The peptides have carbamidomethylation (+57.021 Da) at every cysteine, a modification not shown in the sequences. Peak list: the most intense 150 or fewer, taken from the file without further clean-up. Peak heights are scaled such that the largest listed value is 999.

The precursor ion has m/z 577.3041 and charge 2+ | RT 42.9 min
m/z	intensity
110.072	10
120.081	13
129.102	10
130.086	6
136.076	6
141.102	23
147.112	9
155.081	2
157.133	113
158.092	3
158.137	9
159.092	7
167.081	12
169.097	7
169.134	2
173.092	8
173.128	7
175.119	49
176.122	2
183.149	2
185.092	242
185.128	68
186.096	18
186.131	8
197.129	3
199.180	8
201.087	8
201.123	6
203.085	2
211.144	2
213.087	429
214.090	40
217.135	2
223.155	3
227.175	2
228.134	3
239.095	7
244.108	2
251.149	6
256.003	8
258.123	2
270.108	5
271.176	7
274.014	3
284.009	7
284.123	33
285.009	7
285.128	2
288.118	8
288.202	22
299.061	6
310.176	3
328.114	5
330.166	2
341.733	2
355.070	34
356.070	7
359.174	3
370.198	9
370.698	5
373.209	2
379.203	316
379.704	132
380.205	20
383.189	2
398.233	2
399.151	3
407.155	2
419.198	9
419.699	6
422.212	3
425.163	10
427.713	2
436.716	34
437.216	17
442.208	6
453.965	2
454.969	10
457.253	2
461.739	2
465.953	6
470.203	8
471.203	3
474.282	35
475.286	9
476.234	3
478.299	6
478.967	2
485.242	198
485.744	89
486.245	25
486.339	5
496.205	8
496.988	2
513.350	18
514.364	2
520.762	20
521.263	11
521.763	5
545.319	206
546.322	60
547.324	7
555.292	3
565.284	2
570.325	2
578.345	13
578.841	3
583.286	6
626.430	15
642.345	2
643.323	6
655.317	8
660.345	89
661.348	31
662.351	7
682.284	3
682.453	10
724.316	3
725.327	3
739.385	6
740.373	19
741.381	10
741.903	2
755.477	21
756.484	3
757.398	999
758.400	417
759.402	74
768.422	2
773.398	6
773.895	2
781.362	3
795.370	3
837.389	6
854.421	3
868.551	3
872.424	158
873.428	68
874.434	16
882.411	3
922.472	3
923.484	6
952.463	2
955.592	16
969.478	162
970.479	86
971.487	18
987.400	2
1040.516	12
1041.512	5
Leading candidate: LAPDPDAWLR 99%
Molecular formula: C53H80N14O15 | Theoretical neutral mass: 1152.5928 Da | Precursor error: +0.8 ppm | Cleavages seen: 9 of 9 | Protein: Fanconi anemia group E protein (FANCE, Q9HB96) | Residues the ladder does not order: none
Annotated peaks: y(1) 175.12, y(2) 288.20, y(3) 474.28, y(4) 545.32, y(5) 660.35, y(6) 757.40, y(6)^2 379.20, y(7) 872.42, y(7)^2 436.72, y(8) 969.48, y(8)^2 485.24, y(9) 1040.52, y(9)^2 520.76, b(2) 185.13, y(1)-17 158.09, y(2)-17 271.18, y(3)-17 457.25, y(5)-17 643.32, y(6)-18 739.39, y(6)-17 740.37, y(6)-18^2 370.20, y(7)-18 854.42, y(7)-18^2 427.71, y(8)-18^2 476.23, a(2) 157.13, int(AP-28) 141.10, int(AP) 169.10, int(PD-28) 185.09, int(PD) 213.09, int(AW) 258.12, int(APD) 284.12, int(DPD) 328.11, int(DPDA) 399.15, int(PDPD) 425.16, int(PDAW) 470.20, int(PDPDA) 496.21, int(PDAWL) 583.29, int(PDPDAW) 682.28, immonium W 159.09, a(2) isotope 158.14, y(1) isotope 176.12, int(PD-28) isotope 186.10, b(2) isotope 186.13, int(PD) isotope 214.09, int(APD) isotope 285.13, y(6)-18^2 isotope 370.70, y(6)^2 isotope 379.70, y(6)^2 2nd isotope 380.21, y(7)^2 isotope 437.22, int(PDAW) isotope 471.20, y(3) isotope 475.29, y(8)^2 isotope 485.74, y(8)^2 2nd isotope 486.25, y(9)^2 isotope 521.26, y(9)^2 2nd isotope 521.76, y(4) isotope 546.32, y(4) 2nd isotope 547.32, y(5) isotope 661.35, y(5) 2nd isotope 662.35, y(6)-17 isotope 741.38, y(6) isotope 758.40, y(6) 2nd isotope 759.40, y(7) isotope 873.43, y(7) 2nd isotope 874.43, y(8) isotope 970.48, y(8) 2nd isotope 971.49, y(9) isotope 1041.51

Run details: Sample species: Homo sapiens. The experiment used HCD for fragmentation.